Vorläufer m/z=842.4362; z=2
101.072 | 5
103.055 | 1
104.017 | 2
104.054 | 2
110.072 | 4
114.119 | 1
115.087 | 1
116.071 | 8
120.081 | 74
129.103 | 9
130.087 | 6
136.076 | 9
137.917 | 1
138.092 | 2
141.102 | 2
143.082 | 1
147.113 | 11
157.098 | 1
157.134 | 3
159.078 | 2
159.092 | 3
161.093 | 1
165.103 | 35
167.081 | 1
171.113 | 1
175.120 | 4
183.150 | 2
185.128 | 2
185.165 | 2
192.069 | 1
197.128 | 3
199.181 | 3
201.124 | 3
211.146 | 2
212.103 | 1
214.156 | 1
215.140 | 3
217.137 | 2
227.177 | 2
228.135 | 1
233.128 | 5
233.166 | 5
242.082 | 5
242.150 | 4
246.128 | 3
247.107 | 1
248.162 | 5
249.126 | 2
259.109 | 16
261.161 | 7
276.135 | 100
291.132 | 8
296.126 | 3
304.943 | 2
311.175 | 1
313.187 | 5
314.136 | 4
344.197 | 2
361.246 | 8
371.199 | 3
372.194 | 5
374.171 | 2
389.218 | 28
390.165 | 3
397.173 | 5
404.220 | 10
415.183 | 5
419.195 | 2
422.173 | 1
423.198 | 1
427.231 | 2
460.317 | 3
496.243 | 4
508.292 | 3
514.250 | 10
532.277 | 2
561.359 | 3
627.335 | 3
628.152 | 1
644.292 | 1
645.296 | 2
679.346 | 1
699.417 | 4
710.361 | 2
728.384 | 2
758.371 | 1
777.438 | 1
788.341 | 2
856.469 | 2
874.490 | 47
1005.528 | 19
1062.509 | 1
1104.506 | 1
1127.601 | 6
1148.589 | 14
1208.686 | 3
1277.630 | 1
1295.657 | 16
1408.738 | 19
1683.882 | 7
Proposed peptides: {"FQLFE[+14.0157]MPSETVLTK": 0.90}
Modifications: methylation on E5
Chemical formula: C78H122N16O23S
Theoretical neutral mass: 1682.8589 Da
Matched intensity: 71%
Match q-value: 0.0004
Protein match: Acetate kinase (ackA, P37877)
Position in protein: 16-29
Species: Bacillus subtilis
Stretches of unproven order: F1-Q2, S8-E9
Matched peaks: y1 at 147.113, y2 at 248.162, y3 at 361.246, y4 at 460.317, y5 at 561.359, y7 at 777.438, y8 at 874.490, y9 at 1005.528, y10 at 1148.589, y11 at 1295.657, y12 at 1408.738, b2 at 276.135, b3 at 389.218, b5 at 679.346, y1-H2O at 129.103, y1-NH3 at 130.087, y8-H2O at 856.469, b2-NH3 at 259.109, b3-NH3 at 372.194, int. LT-H2O at 197.128, int. TV at 201.124, int. QL-CO at 214.156, int. LT at 215.140, int. LF-CO at 233.166, int. QL at 242.150, int. LF at 261.161, int. FE[+14.0157] at 291.132, int. PSE-H2O at 296.126, int. PSE at 314.136, int. LFE[+14.0157] at 404.220, int. PSET at 415.183, int. FE[+14.0157]M at 422.173, int. PSETV at 514.250, int. QLFE[+14.0157] at 532.277, int. PSETVL at 627.335, Imm-Q at 101.072, Imm-M at 104.054, Imm-F at 120.081

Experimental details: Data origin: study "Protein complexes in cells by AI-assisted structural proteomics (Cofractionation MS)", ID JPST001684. Species of origin: Bacillus subtilis subsp. subtilis str. 168. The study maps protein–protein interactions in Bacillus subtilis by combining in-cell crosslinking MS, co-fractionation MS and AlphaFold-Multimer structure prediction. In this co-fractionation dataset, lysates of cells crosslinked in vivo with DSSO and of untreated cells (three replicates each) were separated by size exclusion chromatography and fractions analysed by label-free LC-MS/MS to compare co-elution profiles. The sample: strain: 168. Proteolysis was carried out with trypsin. Instrument used: Q Exactive.